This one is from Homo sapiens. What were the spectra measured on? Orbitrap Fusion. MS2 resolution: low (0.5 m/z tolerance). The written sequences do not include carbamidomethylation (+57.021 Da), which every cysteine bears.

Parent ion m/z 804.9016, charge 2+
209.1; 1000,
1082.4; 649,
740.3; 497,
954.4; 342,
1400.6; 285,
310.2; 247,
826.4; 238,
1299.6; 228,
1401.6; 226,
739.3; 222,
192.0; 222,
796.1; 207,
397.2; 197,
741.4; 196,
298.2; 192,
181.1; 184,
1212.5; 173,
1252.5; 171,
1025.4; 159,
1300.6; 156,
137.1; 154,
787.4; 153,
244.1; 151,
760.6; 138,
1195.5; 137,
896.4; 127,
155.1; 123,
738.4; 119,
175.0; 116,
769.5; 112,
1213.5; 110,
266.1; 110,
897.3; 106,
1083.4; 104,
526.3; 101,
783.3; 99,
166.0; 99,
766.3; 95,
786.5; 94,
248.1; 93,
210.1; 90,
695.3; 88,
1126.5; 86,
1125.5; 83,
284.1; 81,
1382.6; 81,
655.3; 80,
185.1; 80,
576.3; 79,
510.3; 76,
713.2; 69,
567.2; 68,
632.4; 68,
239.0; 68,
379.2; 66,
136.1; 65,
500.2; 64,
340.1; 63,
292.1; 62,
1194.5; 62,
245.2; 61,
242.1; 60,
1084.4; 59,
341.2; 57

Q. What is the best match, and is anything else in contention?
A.
#1 AHTSSTQLQEELEK(+8), 0.99

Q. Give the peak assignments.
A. 155.1 -> y1, 284.1 -> y2, 526.3 -> y4, 655.3 -> y5, 783.3 -> y6, 896.4 -> y7, 1125.5 -> y9, 1299.6 -> y11, 1400.6 -> y12, 769.5 -> y13^2+, 209.1 -> b2, 310.2 -> b3, 713.2 -> b7, 826.4 -> b8, 954.4 -> b9, 1212.5 -> b11, 137.1 -> y1-H2O, 266.1 -> y2-H2O, 766.3 -> y6-NH3, 1382.6 -> y12-H2O, 192.0 -> b2-NH3, 292.1 -> b3-H2O, 567.2 -> b6-H2O, 695.3 -> b7-H2O, 1195.5 -> b11-NH3, 181.1 -> a2, 397.2 -> y3 or b4, 796.1 -> prec-H2O^2+, 1213.5 -> b11 13C, 1300.6 -> y11 13C, 1401.6 -> y12 13C

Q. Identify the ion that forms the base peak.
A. m/z 209.1: b2, the first 2 residues (AH), charge 1+.

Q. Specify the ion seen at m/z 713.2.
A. m/z 713.2 corresponds to b7, i.e. the first 7 residues (AHTSSTQ), charge 1+.